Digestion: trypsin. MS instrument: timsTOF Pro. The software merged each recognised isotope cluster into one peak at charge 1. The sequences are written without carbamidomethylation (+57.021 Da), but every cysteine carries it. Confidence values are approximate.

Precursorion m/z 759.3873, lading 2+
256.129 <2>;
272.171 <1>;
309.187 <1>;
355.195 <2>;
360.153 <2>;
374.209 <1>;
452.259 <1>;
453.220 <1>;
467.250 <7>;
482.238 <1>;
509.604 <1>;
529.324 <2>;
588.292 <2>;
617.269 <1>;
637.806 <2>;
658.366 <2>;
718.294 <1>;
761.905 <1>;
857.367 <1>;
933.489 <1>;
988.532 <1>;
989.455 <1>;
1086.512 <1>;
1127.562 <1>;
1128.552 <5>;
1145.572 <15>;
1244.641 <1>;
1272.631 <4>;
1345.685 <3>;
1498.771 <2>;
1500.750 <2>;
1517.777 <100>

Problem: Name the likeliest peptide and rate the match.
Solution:
1. ATTVPDFQETRPR - 99%

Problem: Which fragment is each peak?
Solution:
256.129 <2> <b3-18>;
272.171 <1> <y2>;
309.187 <1> <?>;
355.195 <2> <b4-18>;
360.153 <2> <internal-PDF>;
374.209 <1> <?>;
452.259 <1> <?>;
453.220 <1> <?>;
467.250 <7> <y7^2>;
482.238 <1> <?>;
509.604 <1> <?>;
529.324 <2> <y4>;
588.292 <2> <?>;
617.269 <1> <?>;
637.806 <2> <?>;
658.366 <2> <y5>;
718.294 <1> <?>;
761.905 <1> <?>;
857.367 <1> <?>;
933.489 <1> <y7>;
988.532 <1> <?>;
989.455 <1> <b9>;
1086.512 <1> <?>;
1127.562 <1> <y9-18>;
1128.552 <5> <y9-17>;
1145.572 <15> <y9>;
1244.641 <1> <y10>;
1272.631 <4> <?>;
1345.685 <3> <y11>;
1498.771 <2> <?>;
1500.750 <2> <?>;
1517.777 <100> <prec>

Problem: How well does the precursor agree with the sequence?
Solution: The error is -2.2 ppm relative to the theoretical m/z of 759.3890.